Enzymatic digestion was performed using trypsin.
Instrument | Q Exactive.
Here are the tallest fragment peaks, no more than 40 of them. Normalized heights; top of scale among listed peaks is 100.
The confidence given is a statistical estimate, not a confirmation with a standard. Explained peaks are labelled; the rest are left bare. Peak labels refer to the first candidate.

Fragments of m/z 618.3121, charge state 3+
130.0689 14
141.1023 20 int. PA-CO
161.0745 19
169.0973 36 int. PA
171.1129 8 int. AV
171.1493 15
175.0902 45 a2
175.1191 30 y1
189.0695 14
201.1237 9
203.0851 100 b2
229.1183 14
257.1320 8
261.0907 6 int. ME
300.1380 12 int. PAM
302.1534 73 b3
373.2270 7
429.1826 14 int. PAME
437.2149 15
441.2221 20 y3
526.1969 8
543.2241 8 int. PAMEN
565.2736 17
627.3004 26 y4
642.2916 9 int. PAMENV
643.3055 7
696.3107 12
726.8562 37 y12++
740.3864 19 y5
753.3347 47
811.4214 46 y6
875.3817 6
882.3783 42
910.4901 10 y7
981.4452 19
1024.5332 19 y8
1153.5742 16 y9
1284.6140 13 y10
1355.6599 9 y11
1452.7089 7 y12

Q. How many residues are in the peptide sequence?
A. 16 amino acid residues.

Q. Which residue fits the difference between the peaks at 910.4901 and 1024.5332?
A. The gap is 114.0431, which matches asparagine (N), residue mass 114.0429.

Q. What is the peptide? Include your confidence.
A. MAVVPAMENVALWHER
Estimated probability: 99%
Further peaks fit a co-eluting peptide: GMETEVEVVEGMQFDR, charge 3, m/z 619.28; its peaks: 189.0695 b2; 437.2149 y3; 565.2736 y4; 696.3107 y5; 753.3347 y6; 875.3817 b8; 882.3783 y7; 981.4452 y8